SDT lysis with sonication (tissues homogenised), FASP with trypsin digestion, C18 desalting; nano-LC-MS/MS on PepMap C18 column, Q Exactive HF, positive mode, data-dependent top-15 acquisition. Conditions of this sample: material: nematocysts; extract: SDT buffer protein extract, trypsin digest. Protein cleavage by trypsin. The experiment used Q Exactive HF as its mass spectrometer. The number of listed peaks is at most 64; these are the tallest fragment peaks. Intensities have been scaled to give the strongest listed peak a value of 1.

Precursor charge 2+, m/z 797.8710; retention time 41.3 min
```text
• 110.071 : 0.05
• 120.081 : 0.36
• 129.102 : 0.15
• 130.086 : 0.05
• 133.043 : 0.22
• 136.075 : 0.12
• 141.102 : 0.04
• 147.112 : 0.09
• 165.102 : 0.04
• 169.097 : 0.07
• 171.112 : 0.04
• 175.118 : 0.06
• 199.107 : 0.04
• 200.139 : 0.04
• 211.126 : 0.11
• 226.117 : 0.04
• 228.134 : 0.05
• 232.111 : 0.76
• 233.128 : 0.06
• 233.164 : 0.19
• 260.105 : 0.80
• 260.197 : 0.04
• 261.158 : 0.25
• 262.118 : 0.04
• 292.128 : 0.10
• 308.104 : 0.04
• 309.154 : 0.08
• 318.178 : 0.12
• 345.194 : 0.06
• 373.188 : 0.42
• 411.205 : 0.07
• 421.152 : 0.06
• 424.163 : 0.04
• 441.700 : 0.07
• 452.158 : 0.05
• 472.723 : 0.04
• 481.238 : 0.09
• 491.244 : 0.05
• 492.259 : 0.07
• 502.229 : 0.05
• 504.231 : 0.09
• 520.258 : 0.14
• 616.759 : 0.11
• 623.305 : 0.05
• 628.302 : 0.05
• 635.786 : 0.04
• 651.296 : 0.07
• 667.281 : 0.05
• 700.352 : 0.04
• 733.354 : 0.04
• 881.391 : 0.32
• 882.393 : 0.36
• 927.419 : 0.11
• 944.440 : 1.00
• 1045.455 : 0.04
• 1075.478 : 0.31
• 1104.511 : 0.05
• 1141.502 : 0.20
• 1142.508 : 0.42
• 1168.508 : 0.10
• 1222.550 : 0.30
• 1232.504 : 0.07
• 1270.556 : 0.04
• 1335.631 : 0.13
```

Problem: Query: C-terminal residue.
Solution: Residue: lysine (K).

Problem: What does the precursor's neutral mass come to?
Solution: 1593.727 Da; that is (m/z − 1.00728) times 2.

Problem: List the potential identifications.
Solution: {"C[+57.0215]VIFMPNNQSQEK": "confident, 99%"}

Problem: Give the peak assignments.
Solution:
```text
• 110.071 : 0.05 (none)
• 120.081 : 0.36 (imm F)
• 129.102 : 0.15 (y1-H2O)
• 130.086 : 0.05 (y1-NH3)
• 133.043 : 0.22 (a1)
• 136.075 : 0.12 (none)
• 141.102 : 0.04 (none)
• 147.112 : 0.09 (y1)
• 165.102 : 0.04 (none)
• 169.097 : 0.07 (none)
• 171.112 : 0.04 (none)
• 175.118 : 0.06 (none)
• 199.107 : 0.04 (none)
• 200.139 : 0.04 (none)
• 211.126 : 0.11 (none)
• 226.117 : 0.04 (none)
• 228.134 : 0.05 (none)
• 232.111 : 0.76 (a2)
• 233.128 : 0.06 (none)
• 233.164 : 0.19 (internal IF-CO)
• 260.105 : 0.80 (b2)
• 260.197 : 0.04 (none)
• 261.158 : 0.25 (internal IF)
• 262.118 : 0.04 (none)
• 292.128 : 0.10 (none)
• 308.104 : 0.04 (none)
• 309.154 : 0.08 (none)
• 318.178 : 0.12 (none)
• 345.194 : 0.06 (a3)
• 373.188 : 0.42 (b3)
• 411.205 : 0.07 (none)
• 421.152 : 0.06 (none)
• 424.163 : 0.04 (none)
• 441.700 : 0.07 (none)
• 452.158 : 0.05 (none)
• 472.723 : 0.04 (y8++)
• 481.238 : 0.09 (none)
• 491.244 : 0.05 (y4)
• 492.259 : 0.07 (a4)
• 502.229 : 0.05 (none)
• 504.231 : 0.09 (none)
• 520.258 : 0.14 (b4)
• 616.759 : 0.11 (none)
• 623.305 : 0.05 (a5)
• 628.302 : 0.05 (none)
• 635.786 : 0.04 (none)
• 651.296 : 0.07 (b5)
• 667.281 : 0.05 (none)
• 700.352 : 0.04 (none)
• 733.354 : 0.04 (none)
• 881.391 : 0.32 (none)
• 882.393 : 0.36 (none)
• 927.419 : 0.11 (y8-NH3)
• 944.440 : 1.00 (y8)
• 1045.455 : 0.04 (none)
• 1075.478 : 0.31 (y9)
• 1104.511 : 0.05 (none)
• 1141.502 : 0.20 (none)
• 1142.508 : 0.42 (none)
• 1168.508 : 0.10 (none)
• 1222.550 : 0.30 (y10)
• 1232.504 : 0.07 (none)
• 1270.556 : 0.04 (none)
• 1335.631 : 0.13 (y11)
```
Likely also present: SGFC[+57.0215]PYPGGATC[+57.0215]YR/2 at m/z 796.83, with y1 175.12, b3 292.13, b4 452.16, y8 881.39, y10 1141.50